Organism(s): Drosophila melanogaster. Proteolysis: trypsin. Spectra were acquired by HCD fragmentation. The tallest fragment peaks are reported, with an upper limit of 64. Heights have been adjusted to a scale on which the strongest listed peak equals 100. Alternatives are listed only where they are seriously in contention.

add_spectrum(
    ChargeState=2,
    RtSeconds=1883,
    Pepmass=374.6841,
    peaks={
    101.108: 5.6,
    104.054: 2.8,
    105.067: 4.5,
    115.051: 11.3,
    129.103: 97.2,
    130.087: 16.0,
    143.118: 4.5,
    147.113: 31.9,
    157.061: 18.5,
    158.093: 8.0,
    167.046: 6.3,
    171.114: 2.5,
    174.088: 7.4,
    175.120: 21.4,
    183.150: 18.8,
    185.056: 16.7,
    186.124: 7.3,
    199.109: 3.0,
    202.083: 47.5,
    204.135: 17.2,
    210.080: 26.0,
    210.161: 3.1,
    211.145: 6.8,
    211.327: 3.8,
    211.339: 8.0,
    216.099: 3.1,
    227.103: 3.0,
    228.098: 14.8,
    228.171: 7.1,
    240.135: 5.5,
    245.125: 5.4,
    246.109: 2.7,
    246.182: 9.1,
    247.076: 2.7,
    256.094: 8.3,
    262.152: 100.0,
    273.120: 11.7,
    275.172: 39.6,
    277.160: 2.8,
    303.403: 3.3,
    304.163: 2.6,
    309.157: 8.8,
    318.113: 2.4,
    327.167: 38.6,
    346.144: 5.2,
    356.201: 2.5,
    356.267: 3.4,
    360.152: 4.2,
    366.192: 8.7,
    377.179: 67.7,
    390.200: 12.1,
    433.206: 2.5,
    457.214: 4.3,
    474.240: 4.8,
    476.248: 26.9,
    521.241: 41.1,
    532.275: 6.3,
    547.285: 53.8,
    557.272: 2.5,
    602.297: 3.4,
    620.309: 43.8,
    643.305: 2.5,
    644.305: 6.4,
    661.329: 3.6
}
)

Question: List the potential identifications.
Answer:
1. SNAVDSR, high

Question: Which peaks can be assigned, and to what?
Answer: 262.15 y2 | 377.18 y3 | 547.29 y5 | 202.08 b2 | 476.25 y4 | 175.12 y1 | 185.06 b2-NH3 | 273.12 b3 | 256.09 b3-NH3 | 158.09 y1-NH3 | 174.09 a2 | 644.31 y6-NH3 | 245.13 a3 | 143.12 int. AV-CO | 360.15 y3-NH3 | 661.33 y6 | 171.11 int. AV
Looks chimeric with: KVMDAGK [z=2] - 147.11 y1 | 204.14 y2 | 228.17 b2 | 275.17 y3 | 390.20 y4 | 474.24 b4 | 521.24 y5 | 602.30 b6 | 620.31 y6